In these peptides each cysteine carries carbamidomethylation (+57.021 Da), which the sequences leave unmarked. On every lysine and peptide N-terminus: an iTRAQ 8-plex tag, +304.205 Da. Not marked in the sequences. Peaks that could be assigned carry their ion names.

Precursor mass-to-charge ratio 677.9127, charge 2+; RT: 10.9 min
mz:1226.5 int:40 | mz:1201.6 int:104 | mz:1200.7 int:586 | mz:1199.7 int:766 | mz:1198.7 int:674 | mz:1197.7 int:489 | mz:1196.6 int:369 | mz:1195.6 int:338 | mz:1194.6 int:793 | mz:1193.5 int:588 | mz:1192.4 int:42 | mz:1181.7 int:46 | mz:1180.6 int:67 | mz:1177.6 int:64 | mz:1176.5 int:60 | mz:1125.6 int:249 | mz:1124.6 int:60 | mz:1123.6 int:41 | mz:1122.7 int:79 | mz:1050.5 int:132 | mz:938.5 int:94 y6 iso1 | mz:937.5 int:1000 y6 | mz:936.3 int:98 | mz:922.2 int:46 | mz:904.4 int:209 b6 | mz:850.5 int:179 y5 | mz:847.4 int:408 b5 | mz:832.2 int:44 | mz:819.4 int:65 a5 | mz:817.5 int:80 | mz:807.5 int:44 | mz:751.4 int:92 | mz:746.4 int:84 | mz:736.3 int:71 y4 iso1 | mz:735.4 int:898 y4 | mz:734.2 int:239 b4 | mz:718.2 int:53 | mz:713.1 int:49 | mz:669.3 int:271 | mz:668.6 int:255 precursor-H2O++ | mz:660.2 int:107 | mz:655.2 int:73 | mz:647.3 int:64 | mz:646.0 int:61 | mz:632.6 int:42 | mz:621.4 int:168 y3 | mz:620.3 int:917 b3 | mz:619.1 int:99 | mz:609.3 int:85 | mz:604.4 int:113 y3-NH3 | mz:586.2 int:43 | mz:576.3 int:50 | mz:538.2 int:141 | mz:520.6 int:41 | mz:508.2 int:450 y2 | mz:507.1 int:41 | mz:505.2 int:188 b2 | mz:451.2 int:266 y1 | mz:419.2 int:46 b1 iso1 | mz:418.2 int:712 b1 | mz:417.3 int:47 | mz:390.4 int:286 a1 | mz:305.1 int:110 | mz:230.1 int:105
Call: ISDNLGK
Probability correct: 99%
Modified residues: only the fixed ones; Mass error: +2.3 ppm; Matched intensity: 46%; Backbone bonds with an ion: 6 of 6; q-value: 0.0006; Organism: Saccharomyces cerevisiae

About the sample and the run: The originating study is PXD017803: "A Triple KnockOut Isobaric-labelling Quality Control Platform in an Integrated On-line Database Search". The sample originates from Saccharomyces cerevisiae. The digesting enzyme was trypsin. Precursors were fragmented using CID. Expect fragment mass errors of up to 0.5 m/z.